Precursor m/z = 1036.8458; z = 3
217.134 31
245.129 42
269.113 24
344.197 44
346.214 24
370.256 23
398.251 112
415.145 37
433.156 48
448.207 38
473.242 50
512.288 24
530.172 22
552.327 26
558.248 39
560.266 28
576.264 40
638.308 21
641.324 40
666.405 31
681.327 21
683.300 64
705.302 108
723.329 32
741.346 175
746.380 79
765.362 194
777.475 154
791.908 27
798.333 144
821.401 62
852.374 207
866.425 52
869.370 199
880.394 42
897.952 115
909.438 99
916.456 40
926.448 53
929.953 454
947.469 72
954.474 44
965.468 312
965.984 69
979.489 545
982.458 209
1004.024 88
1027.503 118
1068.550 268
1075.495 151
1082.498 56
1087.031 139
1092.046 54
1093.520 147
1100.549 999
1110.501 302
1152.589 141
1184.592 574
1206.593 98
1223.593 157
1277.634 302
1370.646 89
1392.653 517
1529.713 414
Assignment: RQIPGPKPGC[+57.0215]FVSGTM[+15.9949]EVLEPAPFVESY
Conf.: 90%
Lower-ranked matches: none
Modified residues: carbamidomethylation on C10 and oxidation on M16 | Calculated monoisotopic mass: 3107.5096 Da | From protein: Ribosomal protein L21, putative (BN1205_006195, A0A125YMU1) | Residues: 130-157 | Species: Toxoplasma gondii | Neutral mass: 3107.516 Da | Order not shown by the fragments: R1-I3, P4-G5, P6-K7, P8-T15, M16-E17, L19-E20, P21-A22, P23-E26, S27-Y28
Interpreted peaks:
1100.549 b20++
1184.592 b22++
979.489 b18++
929.953 b17++
741.346 y6
777.475 b7
398.251 b3
909.438 y8
1092.046 b20-NH3++
473.242 internal PFVE
344.197 internal PFV
723.329 y6-H2O
791.908 b15++
552.327 b5
512.288 internal PAPFV
269.113 y2
370.256 a3

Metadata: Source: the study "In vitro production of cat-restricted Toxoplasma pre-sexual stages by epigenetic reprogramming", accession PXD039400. Species listed for the study: Homo sapiens and Toxoplasma gondii RH. Recorded for this sample: strain: RH AP2XII-1 mAID / AP2XI-2 mAID; material: infected human foreskin fibroblast cells; genotype: AP2XII-1 and AP2XI-2 conditional double knockdown (auxin-inducible degron); treatment: indole-3-acetic acid (AP2 depletion); time: 48 h; medium: DMEM with 10% fetal bovine serum. Digested with trypsin. Spectra were acquired on Q Exactive HF.